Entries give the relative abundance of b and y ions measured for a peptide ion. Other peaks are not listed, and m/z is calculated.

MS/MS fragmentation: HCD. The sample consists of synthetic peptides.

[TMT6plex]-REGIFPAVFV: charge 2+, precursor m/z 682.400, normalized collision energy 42
465.274: 100% [b6²⁺]
500.793: 87% [b7²⁺]
416.748: 35% [b5²⁺]
1000.578: 34% [b7]
265.155: 28% [y2]
832.488: 21% [b5]
550.327: 13% [b8²⁺]
685.419: 11% [b4]
386.271: 6% [b1]
1099.646: 6% [b8]
929.541: 5% [b6]
572.335: 4% [b3]
118.086: 3% [y1]
515.314: 3% [b2]
623.861: 1% [b9²⁺]

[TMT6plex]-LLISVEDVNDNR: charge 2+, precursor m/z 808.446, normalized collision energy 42
289.162: 100% [y2]
343.254: 71% [b1]
456.338: 49% [b2]
617.300: 28% [y5]
175.119: 23% [y1]
569.422: 17% [b3]
656.454: 14% [b4]
999.592: 9% [b7]
732.327: 5% [y6]
1047.470: 5% [y9]
404.189: 4% [y3]
518.232: 4% [y4]
755.523: 4% [b5]
884.565: 3% [b6]
1160.554: 3% [y10]
1273.638: 3% [y11]
861.370: 2% [y7]
960.438: 2% [y8]
1441.774: 1% [b11]

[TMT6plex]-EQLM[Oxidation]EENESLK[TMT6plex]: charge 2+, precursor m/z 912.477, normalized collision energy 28
376.276: 100% [y1]
487.271: 73% [b2]
359.213: 55% [b1]
600.355: 46% [b3]
576.392: 41% [y3]
819.477: 30% [y5]
1077.562: 27% [y7]
489.360: 25% [y2]
948.520: 23% [y6]
705.434: 16% [y4]
747.391: 8% [b4]
876.433: 7% [b5]
1119.519: 6% [b7]
1248.562: 6% [b8]
1335.594: 6% [b9]
1337.682: 6% [y9]
1005.476: 5% [b6]
1224.598: 5% [y8]

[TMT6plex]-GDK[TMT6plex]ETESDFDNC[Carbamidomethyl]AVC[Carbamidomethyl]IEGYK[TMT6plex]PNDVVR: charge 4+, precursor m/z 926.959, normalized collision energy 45
660.838: 100% [b8²⁺]
175.119: 74% [y1]
791.885: 74% [b10²⁺]
373.256: 57% [y3]
699.378: 44% [y6]
402.219: 39% [b2]
559.808: 34% [b6²⁺]
848.907: 31% [b11²⁺]
444.763: 19% [b4²⁺]
1276.721: 18% [y9]
734.372: 16% [b9²⁺]
603.324: 14% [b7²⁺]
1405.764: 13% [y10]
274.187: 10% [y2]
287.192: 9% [b1]
638.864: 9% [y9²⁺]
1056.636: 9% [y7]
488.283: 8% [y4]
703.385: 8% [y10²⁺]
928.922: 8% [b12²⁺]
1320.668: 8% [b8]
1678.878: 8% [y12]
495.287: 7% [b5²⁺]
528.822: 6% [y7²⁺]
759.477: 6% [b3]
1118.609: 6% [b6]
888.519: 5% [b4]
380.242: 4% [b3²⁺]

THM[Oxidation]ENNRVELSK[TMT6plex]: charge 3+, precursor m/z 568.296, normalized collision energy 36
239.114: 100% [b2]
659.370: 70% [y9²⁺]
732.888: 57% [y10²⁺]
463.308: 26% [y2]
576.392: 26% [y3]
594.849: 26% [y8²⁺]
705.434: 19% [y4]
804.503: 15% [y5]
376.276: 13% [y1]
386.149: 4% [b3]
480.806: 4% [y6²⁺]
537.827: 4% [y7²⁺]